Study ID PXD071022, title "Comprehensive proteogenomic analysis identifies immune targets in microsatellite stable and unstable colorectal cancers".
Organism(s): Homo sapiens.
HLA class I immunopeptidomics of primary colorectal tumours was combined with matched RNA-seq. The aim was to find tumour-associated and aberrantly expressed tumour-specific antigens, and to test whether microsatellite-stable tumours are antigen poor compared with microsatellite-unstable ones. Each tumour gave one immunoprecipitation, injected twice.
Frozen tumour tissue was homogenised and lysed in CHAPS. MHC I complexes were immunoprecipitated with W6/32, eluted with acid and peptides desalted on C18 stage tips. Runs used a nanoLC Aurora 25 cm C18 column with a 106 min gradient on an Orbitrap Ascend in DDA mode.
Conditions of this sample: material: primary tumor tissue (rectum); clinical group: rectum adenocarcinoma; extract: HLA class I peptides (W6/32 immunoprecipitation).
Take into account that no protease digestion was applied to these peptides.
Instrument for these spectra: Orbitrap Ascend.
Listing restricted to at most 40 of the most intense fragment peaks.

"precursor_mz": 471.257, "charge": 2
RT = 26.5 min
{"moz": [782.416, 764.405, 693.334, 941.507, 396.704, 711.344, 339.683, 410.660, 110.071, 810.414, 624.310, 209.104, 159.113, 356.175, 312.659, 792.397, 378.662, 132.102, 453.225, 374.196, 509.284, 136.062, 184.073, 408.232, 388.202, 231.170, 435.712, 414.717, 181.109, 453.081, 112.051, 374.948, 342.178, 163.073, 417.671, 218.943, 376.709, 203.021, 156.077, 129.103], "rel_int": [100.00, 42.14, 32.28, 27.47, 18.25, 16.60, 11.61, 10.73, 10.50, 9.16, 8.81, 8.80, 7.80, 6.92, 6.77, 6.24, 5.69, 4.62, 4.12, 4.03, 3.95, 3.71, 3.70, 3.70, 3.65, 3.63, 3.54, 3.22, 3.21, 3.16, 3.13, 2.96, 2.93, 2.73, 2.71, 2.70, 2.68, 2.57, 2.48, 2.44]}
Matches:
1. HAKATDSVL	99%
Modified residues: none
Elemental formula: C40H68N12O14
Monoisotopic mass: 940.4978 Da
Share of listed intensity explained: 67%
Observed mass: 940.499 Da
Matched peaks:
  110.071 Imm-H
  132.102 y(1)
  181.109 a(2)
  209.104 b(2)
  231.170 y(2)
  312.659 b(6)^2
  356.175 b(7)^2
  396.704 b(8)-18^2
  408.232 b(4)
  509.284 b(5)
  624.310 b(6)
  693.334 b(7)-18
  711.344 b(7)
  782.416 a(8)
  792.397 b(8)-18
  810.414 b(8)
  941.507 prec